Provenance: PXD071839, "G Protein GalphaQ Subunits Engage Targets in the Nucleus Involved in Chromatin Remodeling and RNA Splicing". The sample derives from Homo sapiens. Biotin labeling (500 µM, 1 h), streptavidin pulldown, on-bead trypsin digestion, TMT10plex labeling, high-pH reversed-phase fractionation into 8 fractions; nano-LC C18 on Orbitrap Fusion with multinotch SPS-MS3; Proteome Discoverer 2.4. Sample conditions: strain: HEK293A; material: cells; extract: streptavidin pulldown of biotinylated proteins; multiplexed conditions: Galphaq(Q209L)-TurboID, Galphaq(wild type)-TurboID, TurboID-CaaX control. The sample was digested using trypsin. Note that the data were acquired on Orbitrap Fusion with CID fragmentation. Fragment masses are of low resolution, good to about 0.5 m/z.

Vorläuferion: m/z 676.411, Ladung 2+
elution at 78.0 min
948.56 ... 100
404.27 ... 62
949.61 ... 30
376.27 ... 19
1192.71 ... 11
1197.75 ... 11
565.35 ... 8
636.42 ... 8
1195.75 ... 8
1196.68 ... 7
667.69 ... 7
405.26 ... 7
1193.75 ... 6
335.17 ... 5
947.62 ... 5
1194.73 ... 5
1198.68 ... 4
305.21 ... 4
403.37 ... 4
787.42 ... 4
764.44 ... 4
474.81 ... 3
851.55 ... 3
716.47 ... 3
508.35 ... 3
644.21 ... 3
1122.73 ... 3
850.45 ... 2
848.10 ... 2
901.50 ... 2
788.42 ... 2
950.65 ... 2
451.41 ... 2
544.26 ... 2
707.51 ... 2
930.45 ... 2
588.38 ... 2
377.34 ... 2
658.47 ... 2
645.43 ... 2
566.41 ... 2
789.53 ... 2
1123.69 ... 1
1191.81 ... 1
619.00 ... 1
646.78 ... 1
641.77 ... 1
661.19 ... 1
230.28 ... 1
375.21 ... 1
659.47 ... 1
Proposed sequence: (tmtpro)-VPSGAAGGK(tmtpro), 0.99
Mods: a TMTpro tag on the N-terminus and a TMTpro tag on K9
Calculated mass: 1350.8116 Da
Share of listed intensity explained: 70%
Protein: Protein scribble homolog (SCRIB, Q14160)
Protein positions: 1283-1291
Taxon: Homo sapiens
Neutral mass: 1350.807 Da
Order not shown by the fragments: G4-A5
Ions assigned:
376.27 → a1
404.27 → b1
405.26 → b1+i
451.41 → y1
474.81 → y8^2
508.35 → y2
565.35 → y3
566.41 → y3+i
588.38 → b3
636.42 → y4
716.47 → b5
764.44 → y6
787.42 → b6
788.42 → b6+i
851.55 → y7
901.50 → b8
948.56 → y8
949.61 → y8+i